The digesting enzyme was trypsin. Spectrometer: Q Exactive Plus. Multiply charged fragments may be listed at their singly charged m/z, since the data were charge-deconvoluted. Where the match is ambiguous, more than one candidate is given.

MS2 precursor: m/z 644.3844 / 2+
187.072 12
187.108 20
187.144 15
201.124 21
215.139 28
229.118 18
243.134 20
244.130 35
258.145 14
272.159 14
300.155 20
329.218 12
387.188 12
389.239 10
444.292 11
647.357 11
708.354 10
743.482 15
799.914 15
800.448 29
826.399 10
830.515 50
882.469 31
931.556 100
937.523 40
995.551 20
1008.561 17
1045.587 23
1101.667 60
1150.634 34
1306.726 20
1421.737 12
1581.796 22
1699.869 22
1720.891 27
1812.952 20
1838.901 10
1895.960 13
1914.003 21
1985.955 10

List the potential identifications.
1) SVGLTSVSLGVIR, 99%

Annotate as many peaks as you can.
187.108 = b2 | 244.130 = b3 | 258.145 = int. SLG | 272.159 = int. GLT | 444.292 = y4 | 743.482 = y7 | 830.515 = y8 | 931.556 = y9 | 1101.667 = y11

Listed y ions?
y4, y7, y8, y9 and y11.

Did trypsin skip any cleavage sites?
No missed cleavages.